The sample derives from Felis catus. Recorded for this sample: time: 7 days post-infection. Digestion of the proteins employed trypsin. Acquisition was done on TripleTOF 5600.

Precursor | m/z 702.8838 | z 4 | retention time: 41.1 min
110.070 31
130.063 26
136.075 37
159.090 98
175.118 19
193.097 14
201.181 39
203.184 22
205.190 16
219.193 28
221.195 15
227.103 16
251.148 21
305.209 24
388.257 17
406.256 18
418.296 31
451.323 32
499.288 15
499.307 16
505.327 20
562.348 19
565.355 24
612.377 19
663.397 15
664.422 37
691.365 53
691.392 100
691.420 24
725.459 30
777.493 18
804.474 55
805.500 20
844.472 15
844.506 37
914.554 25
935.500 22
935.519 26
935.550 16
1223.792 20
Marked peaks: 451.32 [y1 +K[iTRAQ8plex]]; 565.36 [y2 +N]; 664.42 [y3 +V]; 914.55 [y5 +HL]; 1223.79 [y8 +PLV]; 844.47 [y12(2+)]; 406.26 [b1 +[iTRAQ8plex]-T]; 505.33 [b2 +V]; 562.35 [b3 +G]; 691.39 [b4 +E]; 804.47 [b5 +I]; 935.52 [b6 +M]; 663.40 [a4]; 251.15 [int HL]; 110.07 [Imm-H]; 136.08 [Imm-Y]; 159.09 [Imm-W]; 305.21 [intact tag]
Proposed peptides:
* [iTRAQ8plex]-TVGEIMWGYEDPLVHLVNK[iTRAQ8plex] - 99%
Chemical formula: C115[13C]14H202N30[15N]2O35S; Precursor error: -2.9 ppm; Share of listed intensity explained: 55%; Bonds covered: 12 of 18; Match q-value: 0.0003; From protein: Scavenger receptor class B member 1 (SCARB1, A0ABI7XZ09); Position in protein: 175-193; Taxon: Felis catus; Precursor neutral mass: 2807.506 Da; Stretches of unproven order: G8-D11, P12-V14, H15-L16